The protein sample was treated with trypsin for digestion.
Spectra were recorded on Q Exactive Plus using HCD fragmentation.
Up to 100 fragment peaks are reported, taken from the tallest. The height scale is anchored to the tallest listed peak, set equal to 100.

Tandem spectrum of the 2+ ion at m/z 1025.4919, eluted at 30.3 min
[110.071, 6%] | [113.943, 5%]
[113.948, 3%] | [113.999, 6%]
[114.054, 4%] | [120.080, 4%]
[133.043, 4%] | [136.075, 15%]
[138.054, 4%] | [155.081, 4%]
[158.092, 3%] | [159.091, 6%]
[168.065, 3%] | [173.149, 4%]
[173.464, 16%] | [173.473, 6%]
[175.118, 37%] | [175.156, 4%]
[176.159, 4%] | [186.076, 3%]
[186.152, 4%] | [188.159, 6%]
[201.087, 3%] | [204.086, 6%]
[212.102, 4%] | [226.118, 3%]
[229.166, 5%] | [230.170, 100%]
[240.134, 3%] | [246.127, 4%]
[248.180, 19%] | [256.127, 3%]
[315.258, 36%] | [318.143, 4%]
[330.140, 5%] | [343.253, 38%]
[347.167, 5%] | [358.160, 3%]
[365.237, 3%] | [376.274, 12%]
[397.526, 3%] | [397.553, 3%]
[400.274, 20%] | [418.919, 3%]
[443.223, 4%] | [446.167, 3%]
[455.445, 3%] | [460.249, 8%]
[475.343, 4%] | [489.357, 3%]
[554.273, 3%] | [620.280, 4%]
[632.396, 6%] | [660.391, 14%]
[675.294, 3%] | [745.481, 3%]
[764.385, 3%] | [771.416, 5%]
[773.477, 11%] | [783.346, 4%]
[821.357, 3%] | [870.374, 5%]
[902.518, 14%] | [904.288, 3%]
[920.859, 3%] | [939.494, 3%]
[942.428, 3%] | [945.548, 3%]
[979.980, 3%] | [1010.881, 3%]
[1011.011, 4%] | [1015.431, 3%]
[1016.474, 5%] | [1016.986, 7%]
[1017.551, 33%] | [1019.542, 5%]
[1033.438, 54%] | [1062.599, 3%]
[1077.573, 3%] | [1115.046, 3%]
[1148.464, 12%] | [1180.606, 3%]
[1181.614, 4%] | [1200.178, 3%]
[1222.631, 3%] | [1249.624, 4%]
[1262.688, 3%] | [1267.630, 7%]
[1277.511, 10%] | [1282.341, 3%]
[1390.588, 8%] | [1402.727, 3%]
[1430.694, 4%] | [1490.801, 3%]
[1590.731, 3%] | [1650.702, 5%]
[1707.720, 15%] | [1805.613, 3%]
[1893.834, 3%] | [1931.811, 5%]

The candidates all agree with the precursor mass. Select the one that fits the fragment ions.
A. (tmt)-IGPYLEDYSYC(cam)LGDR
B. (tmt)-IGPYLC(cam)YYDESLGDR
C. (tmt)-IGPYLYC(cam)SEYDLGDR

Option A. In terms of matched b and y ions, the counts are 22 for A, 12 for B and 12 for C.

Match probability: 99%
Matched peaks:
175.12 y(1)
347.17 y(3)
460.25 y(4)
620.28 y(5)
783.35 y(6)
870.37 y(7)
1033.44 y(8)
1148.46 y(9)
1277.51 y(10)
1390.59 y(11)
1650.70 y(13)
1707.72 y(14)
343.25 b(1)
400.27 b(2)
660.39 b(4)
773.48 b(5)
902.52 b(6)
1017.55 b(7)
1180.61 b(8)
1267.63 b(9)
1430.69 b(10)
1590.73 b(11)
158.09 y(1)-NH3
330.14 y(3)-NH3
443.22 y(4)-NH3
1015.43 y(8)-H2O
1249.62 b(9)-H2O
315.26 a(1)
632.40 a(4)
745.48 a(5)
1016.47 precursor-H2O 2+
1016.99 precursor-NH3 2+
155.08 internal GP
318.14 internal GPY
358.16 internal LED
446.17 internal C(cam)LGD
133.04 immonium C(cam)
136.08 immonium Y
230.17 cleaved tag
1181.61 b(8) iso1